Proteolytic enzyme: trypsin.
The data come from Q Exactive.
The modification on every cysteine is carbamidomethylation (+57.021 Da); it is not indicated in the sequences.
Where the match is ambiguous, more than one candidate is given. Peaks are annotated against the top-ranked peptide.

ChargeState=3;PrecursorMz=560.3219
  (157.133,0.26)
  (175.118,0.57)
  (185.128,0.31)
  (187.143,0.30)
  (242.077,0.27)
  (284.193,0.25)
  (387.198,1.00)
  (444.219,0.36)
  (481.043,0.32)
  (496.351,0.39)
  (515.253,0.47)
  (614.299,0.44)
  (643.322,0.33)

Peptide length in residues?
Its length is 15 residues.

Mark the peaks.
y3 = 387.198; y1 = 175.118; y4 = 515.253; b5 = 496.351; y5 = 643.322; b2 = 185.128; a2 = 157.133; b3 = 284.193

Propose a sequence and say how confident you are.
LAVLVEQLAVQQPDR (confident)

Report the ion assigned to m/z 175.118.
m/z 175.118 is identified as y1, representing the last residue (R), charge 1+.

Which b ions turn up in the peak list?
b2, b3 and b5.